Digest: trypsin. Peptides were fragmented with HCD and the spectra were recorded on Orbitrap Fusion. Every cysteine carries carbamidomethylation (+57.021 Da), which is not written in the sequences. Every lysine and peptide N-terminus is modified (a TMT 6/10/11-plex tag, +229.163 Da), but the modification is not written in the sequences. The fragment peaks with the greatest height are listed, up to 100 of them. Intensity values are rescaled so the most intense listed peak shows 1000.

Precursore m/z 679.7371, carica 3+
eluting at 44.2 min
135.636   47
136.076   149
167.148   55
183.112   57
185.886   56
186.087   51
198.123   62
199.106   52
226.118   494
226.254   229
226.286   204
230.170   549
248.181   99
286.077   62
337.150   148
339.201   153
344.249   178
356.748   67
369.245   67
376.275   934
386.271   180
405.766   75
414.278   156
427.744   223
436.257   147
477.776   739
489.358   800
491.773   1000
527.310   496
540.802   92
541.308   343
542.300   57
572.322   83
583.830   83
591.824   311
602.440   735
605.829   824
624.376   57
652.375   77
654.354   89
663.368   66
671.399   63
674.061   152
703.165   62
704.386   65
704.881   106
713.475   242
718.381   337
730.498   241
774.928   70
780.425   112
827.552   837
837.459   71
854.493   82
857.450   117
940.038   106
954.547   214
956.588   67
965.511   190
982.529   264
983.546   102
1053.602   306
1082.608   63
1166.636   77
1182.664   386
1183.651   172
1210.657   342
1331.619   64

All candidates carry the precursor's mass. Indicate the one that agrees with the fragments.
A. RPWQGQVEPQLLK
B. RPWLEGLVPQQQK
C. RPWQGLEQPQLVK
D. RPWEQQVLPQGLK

Answer: A
Ion types: b and y; matched: 18 for A, 3 for B, 4 for C and 4 for D.

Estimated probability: 99%
Annotation: 491.773 b6^2+, 376.275 y1, 827.552 y5, 605.829 b8^2+, 489.358 y2, 602.440 y3, 230.170 intact tag, 226.118 PQ internal, 541.308 b7^2+, 1210.657 b8, 718.381 b10^2+, 982.529 b6, 713.475 y4-NH3, 730.498 y4, 427.744 b5^2+, 954.547 a6, 965.511 b6-NH3, 386.271 b1, 414.278 y5^2+, 339.201 PQL internal, 674.061 prec-NH3^3+, 780.425 b4-NH3, 654.354 b9^2+, 854.493 b5, 652.375 b3-NH3, 405.766 y5-NH3^2+, 837.459 b5-NH3, 774.928 b11^2+, 956.588 y6, 198.123 PQ-CO internal, 186.087 QG internal